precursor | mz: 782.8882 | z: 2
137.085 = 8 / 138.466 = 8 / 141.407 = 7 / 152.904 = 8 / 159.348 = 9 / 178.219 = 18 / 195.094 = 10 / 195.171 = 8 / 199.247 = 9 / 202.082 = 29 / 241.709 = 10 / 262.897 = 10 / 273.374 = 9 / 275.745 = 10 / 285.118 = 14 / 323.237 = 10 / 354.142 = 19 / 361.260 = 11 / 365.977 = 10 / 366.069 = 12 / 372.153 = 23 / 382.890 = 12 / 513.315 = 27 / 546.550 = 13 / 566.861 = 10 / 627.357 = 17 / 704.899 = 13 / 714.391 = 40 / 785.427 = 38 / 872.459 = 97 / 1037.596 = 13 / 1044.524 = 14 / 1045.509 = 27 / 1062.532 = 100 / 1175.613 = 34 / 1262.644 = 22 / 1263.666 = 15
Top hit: SNTSLW[Trp->Kynurenin]SASNPALGR
Assignment confidence: 0.90
Alternative assignments: -
Molecular formula: C65H105N21O24
Precursor mass error: -1.5 ppm
Share of listed intensity explained: 65%
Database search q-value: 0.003
Source protein: Uncharacterized protein (Fjoh_0601, A5FMD1)
Location: 424-438
Order not fixed by the main ion series: S1-N2, P11-R15
Peak labels: 202.082 [b2] | 285.118 [b3-H2O] | 372.153 [b4-H2O] | 513.315 [y5] | 627.357 [y6] | 714.391 [y7] | 785.427 [y8] | 872.459 [y9] | 1044.524 [y10-H2O] | 1045.509 [y10-NH3] | 1062.532 [y10] | 1175.613 [y11] | 1262.644 [y12]

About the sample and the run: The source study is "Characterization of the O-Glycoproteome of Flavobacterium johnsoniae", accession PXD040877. This one is from Flavobacterium johnsoniae UW101. The sample: strain: UW101; extract: SDS-PAGE gel bands, trypsin digest. Enzymatic digestion was performed using trypsin. Spectra from Orbitrap Fusion Lumos.